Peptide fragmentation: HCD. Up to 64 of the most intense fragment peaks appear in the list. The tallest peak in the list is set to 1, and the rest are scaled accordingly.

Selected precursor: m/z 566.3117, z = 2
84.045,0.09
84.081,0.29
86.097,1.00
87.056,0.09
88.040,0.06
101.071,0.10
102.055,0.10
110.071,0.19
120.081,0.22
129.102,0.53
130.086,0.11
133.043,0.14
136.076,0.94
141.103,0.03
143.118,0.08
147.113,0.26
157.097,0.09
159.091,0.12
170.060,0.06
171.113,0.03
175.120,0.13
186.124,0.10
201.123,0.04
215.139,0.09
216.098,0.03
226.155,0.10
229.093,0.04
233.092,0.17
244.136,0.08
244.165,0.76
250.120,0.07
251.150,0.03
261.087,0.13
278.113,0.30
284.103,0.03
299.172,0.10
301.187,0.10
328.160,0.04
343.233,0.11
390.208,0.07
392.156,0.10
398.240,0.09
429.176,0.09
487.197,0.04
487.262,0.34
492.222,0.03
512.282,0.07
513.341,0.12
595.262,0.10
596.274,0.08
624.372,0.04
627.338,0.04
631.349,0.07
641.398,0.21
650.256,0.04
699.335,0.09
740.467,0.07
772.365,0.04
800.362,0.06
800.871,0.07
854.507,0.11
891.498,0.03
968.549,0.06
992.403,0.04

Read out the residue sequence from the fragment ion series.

The precursor sits at m/z 566.3117 with charge 2+, so the neutral mass is 1130.609 Da.

Beginning at water plus a proton (19.018), read the y ions from the C-terminus:
y1 147.113: +128.095 = K
y2 244.165: +97.052 = P
y3 343.233: +99.068 = V
y5 513.341: +170.108 = a gap that fits A + V, or G + L/I (order open)
y6 641.398: +128.057 = Q
y7 740.467: +99.069 = V
y8 854.507: +114.040 = N
y9 968.549: +114.042 = N
From the last y ion to the intact peptide (MH+): 163.07 = Y

b ions: N-terminus first, starting mass one proton (1.007):
b2 278.113: +277.106 = a gap that fits N + Y (order open)
b3 392.156: +114.043 = N

Combined: YNNVQ[170.108]VPK. These steps give only the mass of each gap.

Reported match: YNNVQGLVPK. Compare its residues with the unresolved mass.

- GL: calculated 170.106, observed 170.108
Whole peptide: calculated 1130.608 Da, measured 1130.609.

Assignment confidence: 99%
Labelled peaks:
- 147.113: y1
- 244.165: y2
- 343.233: y3
- 513.341: y5
- 641.398: y6
- 740.467: y7
- 854.507: y8
- 968.549: y9
- 278.113: b2
- 392.156: b3
- 129.102: y1-H2O
- 130.086: y1-NH3
- 226.155: y2-H2O
- 624.372: y6-NH3
- 261.087: b2-NH3
- 772.365: b7-NH3
- 250.120: a2
- 143.118: int. GL-CO
- 171.113: int. GL
- 229.093: int. NN
- 299.172: int. QGL
- 328.160: int. NNV
- 398.240: int. VQGL
- 84.045: immonium Q-NH3
- 84.081: immonium K-NH3
- 86.097: immonium L/I
- 87.056: immonium N
- 101.071: immonium Q
- 136.076: immonium Y